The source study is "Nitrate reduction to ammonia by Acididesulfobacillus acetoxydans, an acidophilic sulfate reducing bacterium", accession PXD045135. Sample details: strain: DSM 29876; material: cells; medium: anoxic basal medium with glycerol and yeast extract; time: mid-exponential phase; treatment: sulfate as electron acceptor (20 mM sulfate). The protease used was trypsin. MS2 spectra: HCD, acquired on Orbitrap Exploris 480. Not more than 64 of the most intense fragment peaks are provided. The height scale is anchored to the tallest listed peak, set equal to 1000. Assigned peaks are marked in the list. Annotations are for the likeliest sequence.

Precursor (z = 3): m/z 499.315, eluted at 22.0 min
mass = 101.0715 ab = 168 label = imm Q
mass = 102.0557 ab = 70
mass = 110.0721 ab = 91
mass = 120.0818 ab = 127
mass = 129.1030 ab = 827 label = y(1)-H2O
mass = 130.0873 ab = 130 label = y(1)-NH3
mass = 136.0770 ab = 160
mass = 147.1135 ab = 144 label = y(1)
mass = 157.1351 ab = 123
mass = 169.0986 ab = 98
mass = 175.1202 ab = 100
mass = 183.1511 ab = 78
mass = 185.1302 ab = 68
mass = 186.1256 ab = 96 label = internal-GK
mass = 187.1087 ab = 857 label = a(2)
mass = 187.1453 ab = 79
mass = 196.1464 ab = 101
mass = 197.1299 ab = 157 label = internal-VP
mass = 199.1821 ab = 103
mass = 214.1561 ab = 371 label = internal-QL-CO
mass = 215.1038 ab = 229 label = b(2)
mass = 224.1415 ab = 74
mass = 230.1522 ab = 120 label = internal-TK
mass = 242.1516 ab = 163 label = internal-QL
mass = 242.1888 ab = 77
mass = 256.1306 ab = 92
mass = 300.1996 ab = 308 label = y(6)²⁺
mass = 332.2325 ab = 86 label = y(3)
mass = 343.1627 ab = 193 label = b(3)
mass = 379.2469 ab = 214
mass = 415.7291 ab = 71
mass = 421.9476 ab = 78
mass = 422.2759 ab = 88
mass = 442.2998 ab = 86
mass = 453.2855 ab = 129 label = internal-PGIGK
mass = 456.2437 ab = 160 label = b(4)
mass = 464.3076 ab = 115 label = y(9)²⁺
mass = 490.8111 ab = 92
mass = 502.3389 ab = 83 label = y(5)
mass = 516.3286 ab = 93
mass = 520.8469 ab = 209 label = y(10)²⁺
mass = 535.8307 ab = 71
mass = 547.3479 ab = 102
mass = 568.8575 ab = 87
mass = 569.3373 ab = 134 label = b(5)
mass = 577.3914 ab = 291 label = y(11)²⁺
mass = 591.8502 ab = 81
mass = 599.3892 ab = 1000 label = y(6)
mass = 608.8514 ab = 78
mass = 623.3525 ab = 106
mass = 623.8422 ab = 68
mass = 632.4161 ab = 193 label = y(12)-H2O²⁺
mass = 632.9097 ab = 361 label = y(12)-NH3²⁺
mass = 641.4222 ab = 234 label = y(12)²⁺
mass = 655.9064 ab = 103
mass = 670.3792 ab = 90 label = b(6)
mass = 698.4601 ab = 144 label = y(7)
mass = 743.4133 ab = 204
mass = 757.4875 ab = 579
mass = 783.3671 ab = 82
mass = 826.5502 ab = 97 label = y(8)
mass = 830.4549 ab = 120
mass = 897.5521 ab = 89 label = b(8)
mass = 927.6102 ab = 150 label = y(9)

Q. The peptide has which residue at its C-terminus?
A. Lysine, written K.

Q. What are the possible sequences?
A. DVQLLTKVPGIGKK
Confidence: very high
Could also be: none

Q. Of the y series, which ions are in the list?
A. y1, y3, y5, y6, y7, y8, y9, y10, y11 and y12.

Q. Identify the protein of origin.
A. Holliday junction branch migration complex subunit RuvA (ruvA, A0A8S0W8A6), residues 105 to 118.

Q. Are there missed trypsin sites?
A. 2; cleavage was missed after K7 and K13.